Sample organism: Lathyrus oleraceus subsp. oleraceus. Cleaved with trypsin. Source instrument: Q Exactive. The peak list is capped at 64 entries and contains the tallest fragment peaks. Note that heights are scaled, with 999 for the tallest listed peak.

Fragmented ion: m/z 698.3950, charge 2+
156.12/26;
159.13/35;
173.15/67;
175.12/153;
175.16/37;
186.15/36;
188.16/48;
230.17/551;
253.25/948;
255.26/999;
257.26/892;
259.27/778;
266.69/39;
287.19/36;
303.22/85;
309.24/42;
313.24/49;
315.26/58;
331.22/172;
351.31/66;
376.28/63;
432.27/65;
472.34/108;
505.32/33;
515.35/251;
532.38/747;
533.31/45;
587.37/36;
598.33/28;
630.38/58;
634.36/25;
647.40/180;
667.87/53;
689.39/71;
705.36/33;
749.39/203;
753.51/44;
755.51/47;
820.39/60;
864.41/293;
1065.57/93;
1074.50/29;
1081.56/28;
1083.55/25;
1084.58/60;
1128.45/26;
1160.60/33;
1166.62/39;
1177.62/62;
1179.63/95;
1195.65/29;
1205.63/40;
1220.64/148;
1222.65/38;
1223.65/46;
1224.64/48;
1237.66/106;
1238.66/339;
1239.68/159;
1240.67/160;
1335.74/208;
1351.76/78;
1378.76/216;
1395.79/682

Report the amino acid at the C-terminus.
Arginine, written R.

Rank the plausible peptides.
[+229.1629]-TTTTDDK[+229.1629]R
Assignment confidence: almost certain

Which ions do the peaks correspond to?
175.12 -> y(1), 230.17 -> cleaved tag, 303.22 -> a(1), 331.22 -> b(1), 432.27 -> b(2), 505.32 -> a(3), 515.35 -> y(2)-NH3, 532.38 -> y(2), 533.31 -> b(3), 630.38 -> y(3)-NH3, 634.36 -> b(4), 647.40 -> y(3), 689.39 -> precursor-H2O^2+, 749.39 -> b(5), 864.41 -> b(6), 1065.57 -> y(7), 1395.79 -> precursor

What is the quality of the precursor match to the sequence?
The expected m/z is 698.3958, making the error -1.2 ppm.

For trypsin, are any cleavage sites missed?
The peptide has 1, after K7.

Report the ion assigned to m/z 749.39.
Ion b(5) is the peak at m/z 749.39: the first 5 residues (TTTTD), charge 1+.